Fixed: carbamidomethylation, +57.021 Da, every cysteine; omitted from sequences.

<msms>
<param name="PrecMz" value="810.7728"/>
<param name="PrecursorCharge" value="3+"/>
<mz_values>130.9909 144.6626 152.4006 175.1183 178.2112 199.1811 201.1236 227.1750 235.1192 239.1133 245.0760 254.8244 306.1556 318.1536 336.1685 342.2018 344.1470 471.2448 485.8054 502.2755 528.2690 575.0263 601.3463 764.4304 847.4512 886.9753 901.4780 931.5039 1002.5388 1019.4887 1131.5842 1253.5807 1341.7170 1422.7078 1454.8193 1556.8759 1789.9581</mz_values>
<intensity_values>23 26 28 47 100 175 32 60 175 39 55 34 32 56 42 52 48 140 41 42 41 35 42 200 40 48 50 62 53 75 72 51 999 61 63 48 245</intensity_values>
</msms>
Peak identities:
mz,ion
175.1183,y1+
764.4304,y6+
1002.5388,y8+
1131.5842,y9+
1341.7170,y11+
1789.9581,y15+
227.1750,b2+
342.2018,b3+
471.2448,b4+
886.9753,y15-NH3++
199.1811,a2+
201.1236,int SL
235.1192,int PH
239.1133,int HT
245.0760,int DE
306.1556,int APH
318.1536,int PHT-H2O
336.1685,int PHT
344.1470,int DEV
Matches:
1. ILDEVAPHTLPIETHSLFIER (very strong)
Formula: C111H176N28O33 | Precursor mass error: +0.5 ppm | From protein: Conserved oligomeric Golgi complex subunit 1 (LOC113503349, A0A7E5WK17) | Protein positions: 719-739 | Protein's organism: Trichoplusia ni

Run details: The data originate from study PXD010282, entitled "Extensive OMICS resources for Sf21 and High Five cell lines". Species in the dataset: Spodoptera frugiperda and Trichoplusia ni. The sample: strain: High Five; material: cells; extract: tryptic peptides, high pH reversed-phase prefractionated; method: MaxQuant Andromeda peak list, HCD FTMS. The digestion used trypsin. Charge deconvolution was applied to those fragments whose charge was readable.